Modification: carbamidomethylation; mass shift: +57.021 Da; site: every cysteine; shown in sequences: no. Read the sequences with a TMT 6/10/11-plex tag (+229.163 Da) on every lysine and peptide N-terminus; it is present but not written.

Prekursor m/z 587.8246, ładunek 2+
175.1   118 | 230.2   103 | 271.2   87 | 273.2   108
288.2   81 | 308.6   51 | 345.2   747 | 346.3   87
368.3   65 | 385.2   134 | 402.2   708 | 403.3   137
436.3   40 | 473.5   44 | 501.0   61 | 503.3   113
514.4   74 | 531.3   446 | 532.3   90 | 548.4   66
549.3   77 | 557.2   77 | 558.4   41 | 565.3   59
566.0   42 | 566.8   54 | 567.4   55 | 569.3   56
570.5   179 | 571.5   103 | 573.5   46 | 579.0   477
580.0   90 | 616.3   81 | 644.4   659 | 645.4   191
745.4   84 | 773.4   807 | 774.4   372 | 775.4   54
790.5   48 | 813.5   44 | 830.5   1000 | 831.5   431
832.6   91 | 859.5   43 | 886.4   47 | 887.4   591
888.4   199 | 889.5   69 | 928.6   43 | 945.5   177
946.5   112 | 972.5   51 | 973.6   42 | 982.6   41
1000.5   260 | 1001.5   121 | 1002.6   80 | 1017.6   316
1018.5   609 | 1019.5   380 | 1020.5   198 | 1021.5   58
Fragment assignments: y1+ at 175.1, y2-NH3+ at 271.2, y2+ at 288.2, b1+ at 345.2, y3-NH3+ at 385.2, y3+ at 402.2, y3+ isotope at 403.3, a2+ at 503.3, y4+ or b2+ at 531.3, parent-H2O++ at 579.0, a3+ at 616.3, y5+ or b3+ at 644.4, a4+ at 745.4, b4+ at 773.4, b4+ isotope at 774.4, y6+ at 830.5, y6+ isotope at 831.5, a5+ at 859.5, b5+ at 887.4, b5+ isotope at 888.4, a6+ at 972.5, b6-H2O+ at 982.6, b6+ at 1000.5, b6+ isotope at 1001.5
Proposed peptide: DWLENLR
Estimated probability: 99%
Also possible: none in contention
Mods: only the fixed ones; Monoisotopic mass: 1173.6345 Da; Precursor mass error: +0.1 ppm; Matched intensity: 65%; Bond coverage: 4 of 6; Species: Synechococcus sp.; Observed mass: 1173.635 Da

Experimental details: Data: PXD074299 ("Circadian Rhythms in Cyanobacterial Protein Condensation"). The sample under study is from Synechococcus elongatus PCC 7942 = FACHB-805. Pellet and supernatant proteins chloroform-methanol extracted, trypsin digested, TMT labelled and fractionated; nano C18 Reprosil column, 180 min ACN gradient, Orbitrap Fusion Lumos DDA top20 HCD. Conditions of this sample: strain: PCC 7942; time: dawn; extract: insoluble pellet fraction. Proteins were digested with trypsin. Acquired on Orbitrap Fusion Lumos with CID. Low-resolution MS/MS; allow 0.5 m/z on fragment masses.